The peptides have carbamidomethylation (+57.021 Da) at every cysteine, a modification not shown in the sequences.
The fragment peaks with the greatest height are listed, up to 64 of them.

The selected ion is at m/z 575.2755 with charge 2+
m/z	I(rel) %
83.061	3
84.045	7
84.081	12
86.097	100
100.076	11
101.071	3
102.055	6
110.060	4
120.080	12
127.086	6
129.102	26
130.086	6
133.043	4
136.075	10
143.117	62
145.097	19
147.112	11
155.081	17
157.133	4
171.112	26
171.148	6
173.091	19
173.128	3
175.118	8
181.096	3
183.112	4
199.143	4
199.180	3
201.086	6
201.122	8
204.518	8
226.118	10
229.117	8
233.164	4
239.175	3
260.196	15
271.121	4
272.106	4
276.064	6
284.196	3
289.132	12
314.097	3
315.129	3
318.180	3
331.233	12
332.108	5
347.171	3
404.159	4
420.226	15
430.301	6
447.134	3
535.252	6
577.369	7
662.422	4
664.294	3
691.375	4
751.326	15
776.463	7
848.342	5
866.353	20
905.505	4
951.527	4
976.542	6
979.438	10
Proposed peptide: GLLDSEDCKL
ID confidence: 99%
Modifications: only the fixed ones
Elemental formula: C47H80N12O19S
Calculated monoisotopic mass: 1148.5383 Da
Error: -1.6 ppm
Intensity explained: 56%
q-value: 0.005
Assigned peaks: {"84.045": "E-18 immonium", "84.081": "K-17 immonium", "86.097": "L/I immonium", "102.055": "E immonium", "133.043": "C(cam) immonium", "143.117": "a2", "171.112": "b2", "201.122": "internal LD-28", "229.117": "internal LD", "260.196": "y2", "276.064": "internal DC", "284.196": "b3", "289.132": "internal CK", "314.097": "internal DSE-18", "332.108": "internal DSE", "404.159": "internal DCK", "420.226": "y3", "447.134": "internal DSED", "535.252": "y4", "664.294": "y5", "751.326": "y6", "848.342": "y7-18", "866.353": "y7", "979.438": "y8"}

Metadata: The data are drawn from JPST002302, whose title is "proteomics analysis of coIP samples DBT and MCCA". Sampled organism(s): Mus musculus. Enzyme: trypsin. Note that the data were acquired on Q Exactive with HCD fragmentation.